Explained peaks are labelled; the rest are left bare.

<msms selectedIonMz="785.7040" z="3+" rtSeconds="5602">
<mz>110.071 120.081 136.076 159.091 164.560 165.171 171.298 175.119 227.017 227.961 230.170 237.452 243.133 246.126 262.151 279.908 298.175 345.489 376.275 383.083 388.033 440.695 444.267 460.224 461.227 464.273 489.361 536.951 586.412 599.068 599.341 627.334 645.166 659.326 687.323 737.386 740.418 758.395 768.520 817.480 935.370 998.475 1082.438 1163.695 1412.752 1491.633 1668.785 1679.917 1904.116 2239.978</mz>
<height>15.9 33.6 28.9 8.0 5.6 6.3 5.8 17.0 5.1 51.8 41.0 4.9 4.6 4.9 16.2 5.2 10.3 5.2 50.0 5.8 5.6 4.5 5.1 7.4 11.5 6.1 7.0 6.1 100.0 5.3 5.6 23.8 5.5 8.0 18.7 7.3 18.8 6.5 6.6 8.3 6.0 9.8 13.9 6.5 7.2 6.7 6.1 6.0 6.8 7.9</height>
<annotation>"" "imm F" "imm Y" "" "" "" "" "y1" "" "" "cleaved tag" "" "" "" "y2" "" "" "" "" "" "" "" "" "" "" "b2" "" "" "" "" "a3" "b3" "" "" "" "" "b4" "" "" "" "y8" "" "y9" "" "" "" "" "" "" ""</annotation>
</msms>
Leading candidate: (+229.16)-SFYIIEQYFGNEEEDSR (probable, 90%)
Elemental formula: C103[13C]4H152N23[15N]O36
Precursor error: -0.2 ppm
Matched intensity: 31%
Source protein: Importin subunit alpha (Kap-alpha1, O76521)
Residues: 503-519
Species: Drosophila melanogaster
Neutral mass: 2354.090 Da
Order not shown by the fragments: S1-F2, I5-Y8, G10-D15

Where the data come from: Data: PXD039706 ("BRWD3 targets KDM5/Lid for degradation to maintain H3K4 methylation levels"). Derived from Drosophila melanogaster. Conditions of this sample: material: embryos; time: 18-24 h after egg laying; extract: anti-HA immunoprecipitation; mixed conditions: BRWD3-HA IP and Oregon-R control IP, 3 replicates each. The sample was digested using trypsin. The spectra come from Orbitrap Fusion, and fragmentation was by HCD.